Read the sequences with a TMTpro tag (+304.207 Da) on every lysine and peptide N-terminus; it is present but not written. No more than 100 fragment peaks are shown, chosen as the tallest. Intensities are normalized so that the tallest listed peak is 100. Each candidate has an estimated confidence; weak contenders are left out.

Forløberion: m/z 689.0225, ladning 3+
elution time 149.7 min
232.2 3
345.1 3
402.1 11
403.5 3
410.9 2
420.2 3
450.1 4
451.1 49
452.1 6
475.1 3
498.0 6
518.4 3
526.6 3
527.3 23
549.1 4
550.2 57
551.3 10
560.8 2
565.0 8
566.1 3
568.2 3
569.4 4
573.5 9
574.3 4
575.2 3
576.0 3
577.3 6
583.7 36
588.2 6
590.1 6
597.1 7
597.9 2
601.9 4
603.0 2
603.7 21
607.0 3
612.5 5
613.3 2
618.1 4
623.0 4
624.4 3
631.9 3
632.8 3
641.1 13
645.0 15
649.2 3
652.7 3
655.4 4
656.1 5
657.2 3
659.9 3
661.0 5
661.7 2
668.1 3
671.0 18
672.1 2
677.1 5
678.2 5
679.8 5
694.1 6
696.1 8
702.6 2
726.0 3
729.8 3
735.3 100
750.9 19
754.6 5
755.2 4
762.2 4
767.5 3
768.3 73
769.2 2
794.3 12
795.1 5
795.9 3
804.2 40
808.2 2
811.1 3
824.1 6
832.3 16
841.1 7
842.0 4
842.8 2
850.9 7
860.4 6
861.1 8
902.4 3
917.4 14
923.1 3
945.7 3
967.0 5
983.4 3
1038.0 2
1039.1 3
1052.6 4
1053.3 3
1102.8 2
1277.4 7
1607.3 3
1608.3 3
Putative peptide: N(+0.98)GVTM(+15.99)LDTAYIYGIGR
Confidence: good
Calculated monoisotopic mass: 2064.0522 Da; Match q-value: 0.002; Residues the ladder does not order: G2-V3, M5-I11, G15-R16
Peak assignments: 345.1: y3, 402.1: y4, 565.0: y5, 420.2: b1, 576.0: b3, 677.1: b4, 750.9: b11++, 832.3: b12++, 861.1: b13++, 917.4: b14++, 603.7: b9-H2O++, 566.1: y5 iso1

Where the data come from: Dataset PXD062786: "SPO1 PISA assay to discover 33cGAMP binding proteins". The sample under study is from Bacillus phage SPO1. The sample: material: phage-infected cell lysate; extract: soluble protein after heat treatment (PISA); multiplexed conditions: buffer control, 3′3′-cGAMP 200 µM, 3′3′-cGG 200 µM; heat gradient 48–58 °C. Proteins were digested with trypsin. Acquired on Orbitrap Eclipse with CID. Fragments were measured at unit resolution, so match them within 0.5 m/z.